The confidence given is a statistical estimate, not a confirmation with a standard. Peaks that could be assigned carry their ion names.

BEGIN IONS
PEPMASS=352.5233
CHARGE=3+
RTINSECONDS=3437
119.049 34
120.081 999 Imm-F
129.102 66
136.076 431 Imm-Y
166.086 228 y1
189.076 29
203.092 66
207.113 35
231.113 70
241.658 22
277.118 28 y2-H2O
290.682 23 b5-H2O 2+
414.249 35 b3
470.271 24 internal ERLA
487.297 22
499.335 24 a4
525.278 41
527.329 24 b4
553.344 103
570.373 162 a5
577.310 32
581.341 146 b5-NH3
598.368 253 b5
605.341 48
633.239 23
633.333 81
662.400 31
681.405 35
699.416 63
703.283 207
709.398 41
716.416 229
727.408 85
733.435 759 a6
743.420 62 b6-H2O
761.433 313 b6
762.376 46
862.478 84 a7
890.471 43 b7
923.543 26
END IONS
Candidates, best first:
1) KERLAYEF (0.98)
PTMs: none | Elemental formula: C49H74N12O14 | Precursor error: +3.1 ppm | Bond coverage: 5 of 7 | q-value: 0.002 | Protein's organism: Homo sapiens | Measured neutral mass: 1054.548 Da | Stretches of unproven order: K1-R3

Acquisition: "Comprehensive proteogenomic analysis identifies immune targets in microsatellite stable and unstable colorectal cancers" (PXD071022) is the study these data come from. Source organism: Homo sapiens. Sample details: material: primary tumor tissue (large intestine); clinical group: colorectal adenocarcinoma; extract: HLA class I peptides (W6/32 immunoprecipitation). Digestion enzyme: none used. Mass spectrometer: Orbitrap Ascend.